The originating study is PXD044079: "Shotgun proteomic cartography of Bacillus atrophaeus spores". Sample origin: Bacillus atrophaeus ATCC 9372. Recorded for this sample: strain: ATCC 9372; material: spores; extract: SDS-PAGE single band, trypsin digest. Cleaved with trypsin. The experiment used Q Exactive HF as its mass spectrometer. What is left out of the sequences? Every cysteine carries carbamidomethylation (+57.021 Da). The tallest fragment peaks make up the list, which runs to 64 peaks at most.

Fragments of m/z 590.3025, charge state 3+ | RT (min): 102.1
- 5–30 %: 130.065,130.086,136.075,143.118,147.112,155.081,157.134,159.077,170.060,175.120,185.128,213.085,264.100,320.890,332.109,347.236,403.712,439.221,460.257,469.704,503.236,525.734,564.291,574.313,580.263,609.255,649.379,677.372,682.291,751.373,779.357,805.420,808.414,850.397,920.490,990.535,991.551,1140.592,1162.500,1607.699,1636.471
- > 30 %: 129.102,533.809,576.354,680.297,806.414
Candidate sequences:
- RFPYIELAVASDEMK | 0.99
Formula: C80H125N19O24S
Calculated monoisotopic mass: 1767.8866 Da
Matched intensity: 46%
Backbone bonds with an ion: 8 of 14
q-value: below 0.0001
Residues the ladder does not order: R1-Y4, S11-M14
Interpreted peaks: 129.102 [y1-H2O] | 130.086 [y1-NH3] | 136.075 [Imm-Y] | 147.112 [y1] | 332.109 [internal SDE] | 403.712 [b6^2] | 460.257 [b7^2] | 564.291 [b4] | 609.255 [y5] | 649.379 [a5] | 677.372 [b5] | 680.297 [y6] | 779.357 [y7] | 806.414 [b6] | 850.397 [y8] | 990.535 [b8]